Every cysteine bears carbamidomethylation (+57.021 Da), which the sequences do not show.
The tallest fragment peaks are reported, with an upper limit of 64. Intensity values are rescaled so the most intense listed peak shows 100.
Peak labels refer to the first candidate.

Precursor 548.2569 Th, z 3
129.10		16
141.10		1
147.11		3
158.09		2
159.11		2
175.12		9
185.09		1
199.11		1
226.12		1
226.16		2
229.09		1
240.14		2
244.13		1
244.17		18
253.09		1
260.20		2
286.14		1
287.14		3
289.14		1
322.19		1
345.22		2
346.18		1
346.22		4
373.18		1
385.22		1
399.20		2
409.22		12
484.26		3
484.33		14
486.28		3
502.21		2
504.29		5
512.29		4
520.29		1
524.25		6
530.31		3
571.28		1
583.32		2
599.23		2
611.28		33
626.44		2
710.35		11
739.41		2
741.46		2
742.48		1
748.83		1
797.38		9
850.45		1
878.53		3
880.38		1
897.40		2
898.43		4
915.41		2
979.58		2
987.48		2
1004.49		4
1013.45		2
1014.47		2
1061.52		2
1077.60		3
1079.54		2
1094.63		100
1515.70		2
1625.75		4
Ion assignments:
158.09  y(1)-17
175.12  y(1)
185.09  b(3)-18^2
240.14  b(2)-18
322.19  y(2)
373.18  b(6)^2
409.22  y(3)
502.21  b(4)
524.25  y(4)
571.28  y(10)^2
611.28  y(5)
710.35  y(6)
748.83  y(13)-18^2
797.38  y(7)
898.43  y(8)
915.41  b(8)-18
1013.45  y(9)
Likeliest peptide: KEEDKDTSVSDSFR
Probability correct: 0.99
Modified residues: none; Formula: C67H107N19O29; Error: +0.4 ppm; Intensity explained: 30%; Bonds covered: 10 of 13; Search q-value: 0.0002; Taxon: Streptomyces rimosus; Precursor neutral mass: 1641.749 Da; Order taken from the database: K1-D4

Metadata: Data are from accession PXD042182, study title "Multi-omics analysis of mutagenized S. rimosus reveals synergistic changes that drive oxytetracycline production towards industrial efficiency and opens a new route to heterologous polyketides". Taxon: Streptomyces rimosus subsp. rimosus. Sample conditions: material: cells. Protease used: trypsin. Spectrometer: Q Exactive HF. Peaks come from MaxQuant's processed lists, in which most multiply charged fragments are given as 1+.